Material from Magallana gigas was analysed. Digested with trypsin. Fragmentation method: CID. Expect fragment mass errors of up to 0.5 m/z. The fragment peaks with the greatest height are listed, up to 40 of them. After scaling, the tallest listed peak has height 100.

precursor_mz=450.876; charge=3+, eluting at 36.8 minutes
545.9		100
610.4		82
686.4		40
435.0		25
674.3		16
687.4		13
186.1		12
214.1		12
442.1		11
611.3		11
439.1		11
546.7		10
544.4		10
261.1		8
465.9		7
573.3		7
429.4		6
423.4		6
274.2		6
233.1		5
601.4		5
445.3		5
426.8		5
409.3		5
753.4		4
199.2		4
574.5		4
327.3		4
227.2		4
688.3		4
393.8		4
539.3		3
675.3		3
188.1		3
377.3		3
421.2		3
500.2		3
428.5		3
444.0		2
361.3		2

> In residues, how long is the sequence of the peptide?
10 residues long.

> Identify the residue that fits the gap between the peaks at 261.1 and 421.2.
The peaks are 160.1 apart, matching cysteine (C) with carbamidomethylation with residue mass 160.0.

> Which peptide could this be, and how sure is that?
MEC[Carbamidomethyl]LREEEVR, 0.99

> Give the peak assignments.
233.1 → a2+
261.1 → b2+
274.2 → y2+
409.3 → y6++
421.2 → b3+
539.3 → b8++
545.9 → y8++
610.4 → y9++

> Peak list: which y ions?
y2, y6, y8 and y9.

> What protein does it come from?
28S ribosomal protein S9, mitochondrial (A0A8W8JAP3), residues 172 to 181 (other genes whose proteins hold it: 3).